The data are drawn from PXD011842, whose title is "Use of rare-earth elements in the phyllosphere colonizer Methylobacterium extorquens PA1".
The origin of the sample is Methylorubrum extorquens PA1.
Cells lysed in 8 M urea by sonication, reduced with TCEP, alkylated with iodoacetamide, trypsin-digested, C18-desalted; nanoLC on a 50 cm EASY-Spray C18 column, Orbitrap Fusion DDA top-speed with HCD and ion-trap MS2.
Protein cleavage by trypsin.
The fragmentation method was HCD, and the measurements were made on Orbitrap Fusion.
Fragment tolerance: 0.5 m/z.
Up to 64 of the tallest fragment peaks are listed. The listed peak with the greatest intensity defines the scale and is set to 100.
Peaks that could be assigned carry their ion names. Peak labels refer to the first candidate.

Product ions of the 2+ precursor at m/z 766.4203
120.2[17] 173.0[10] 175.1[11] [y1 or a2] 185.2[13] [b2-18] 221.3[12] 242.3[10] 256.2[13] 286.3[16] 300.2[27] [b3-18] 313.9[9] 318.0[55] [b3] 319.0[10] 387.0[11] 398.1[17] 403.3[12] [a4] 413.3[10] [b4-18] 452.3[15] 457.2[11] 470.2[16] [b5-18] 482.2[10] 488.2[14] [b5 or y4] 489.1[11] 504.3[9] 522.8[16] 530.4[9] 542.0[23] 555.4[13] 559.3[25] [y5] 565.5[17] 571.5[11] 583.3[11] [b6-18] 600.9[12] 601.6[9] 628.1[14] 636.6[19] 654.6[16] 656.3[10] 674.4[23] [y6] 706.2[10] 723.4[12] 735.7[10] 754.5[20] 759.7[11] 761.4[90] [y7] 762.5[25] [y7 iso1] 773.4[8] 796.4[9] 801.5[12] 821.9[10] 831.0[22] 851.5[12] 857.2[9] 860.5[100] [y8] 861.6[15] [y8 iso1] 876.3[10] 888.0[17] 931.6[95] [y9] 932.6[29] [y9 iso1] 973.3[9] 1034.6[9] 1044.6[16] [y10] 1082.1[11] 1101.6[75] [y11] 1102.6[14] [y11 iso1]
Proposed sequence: TTDLGLAVSDATVLR, secure
Theoretical neutral mass: 1530.8253 Da | Error: +0.5 ppm | Bonds covered: 8 of 14 | Precursor neutral mass: 1530.826 Da | Residues whose order the peaks leave open: T1-D3, A11-R15